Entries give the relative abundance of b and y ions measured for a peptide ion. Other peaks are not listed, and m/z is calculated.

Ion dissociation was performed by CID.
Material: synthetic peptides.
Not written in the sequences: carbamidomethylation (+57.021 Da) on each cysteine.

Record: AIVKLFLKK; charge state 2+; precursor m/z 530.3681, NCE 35
#1 (185.1284, 255) [b2]
#2 (263.1916, 2) [b5^2]
#3 (268.1837, 6) [y4^2]
#4 (275.2078, 104) [y2]
#5 (284.1969, 109) [b3]
#6 (336.7258, 8) [b6^2]
#7 (388.2918, 148) [y3]
#8 (388.7733, 148) [y6^2]
#9 (393.2678, 8) [b7^2]
#10 (412.2918, 84) [b4]
#11 (438.3075, 999) [y7^2]
#12 (457.3153, 55) [b8^2]
#13 (494.8495, 178) [y8^2]
#14 (525.3759, 91) [b5]
#15 (535.3602, 140) [y4]
#16 (648.4443, 627) [y5]
#17 (672.4443, 281) [b6]
#18 (776.5392, 560) [y6]
#19 (785.5284, 777) [b7]
#20 (875.6077, 568) [y7]
#21 (913.6234, 653) [b8]
#22 (988.6918, 6) [y8]

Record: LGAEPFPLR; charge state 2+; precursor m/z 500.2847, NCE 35
#1 (171.1128, 46) [b2]
#2 (175.1190, 6) [y1]
#3 (242.1499, 75) [b3]
#4 (266.6657, 3) [y4^2]
#5 (288.2030, 4) [y2]
#6 (315.1921, 100) [y5^2]
#7 (371.1925, 404) [b4]
#8 (379.7134, 8) [y6^2]
#9 (385.2558, 95) [y3]
#10 (415.2320, 16) [y7^2]
#11 (443.7427, 5) [y8^2]
#12 (468.2453, 12) [b5]
#13 (532.3242, 30) [y4]
#14 (615.3137, 44) [b6]
#15 (629.3770, 999) [y5]
#16 (712.3665, 2) [b7]
#17 (758.4196, 73) [y6]
#18 (825.4505, 12) [b8]
#19 (829.4567, 44) [y7]
#20 (886.4781, 49) [y8]

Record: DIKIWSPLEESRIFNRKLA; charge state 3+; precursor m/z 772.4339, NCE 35
#1 (229.1183, 3) [b2]
#2 (244.1712, 1) [y4^2]
#3 (301.1927, 1) [y5^2]
#4 (331.2340, 3) [y3]
#5 (357.2133, 17) [b3]
#6 (372.2080, 3) [b6^2]
#7 (431.2689, 5) [y7^2]
#8 (470.2973, 92) [b4]
#9 (477.2764, 1) [b8^2]
#10 (487.3351, 6) [y4]
#11 (509.3195, 4) [y8^2]
#12 (552.8354, 50) [y9^2]
#13 (601.3780, 5) [y5]
#14 (606.3190, 7) [b10^2]
#15 (617.3568, 17) [y10^2]
#16 (649.8350, 13) [b11^2]
#17 (656.3766, 35) [b5]
#18 (727.8856, 43) [b12^2]
#19 (743.4086, 40) [b6]
#20 (748.4464, 11) [y6]
#21 (784.4276, 4) [b13^2]
#22 (786.9465, 93) [y13^2]
#23 (830.4625, 263) [y14^2]
#24 (840.4614, 5) [b7]
#25 (861.5305, 10) [y7]
#26 (914.9832, 33) [b15^2]
#27 (923.5021, 999) [y15^2]
#28 (953.5455, 8) [b8]
#29 (980.0442, 649) [y16^2]
#30 (993.0338, 9) [b16^2]
#31 (1017.6316, 2) [y8]
#32 (1044.0917, 93) [y17^2]
#33 (1082.5880, 4) [b9]
#34 (1100.6337, 2) [y18^2]
#35 (1104.6637, 5) [y9]
#36 (1113.6233, 4) [b18^2]
#37 (1211.6306, 7) [b10]
#38 (1233.7062, 1) [y10]
#39 (1298.6627, 1) [b11]
#40 (1454.7638, 1) [b12]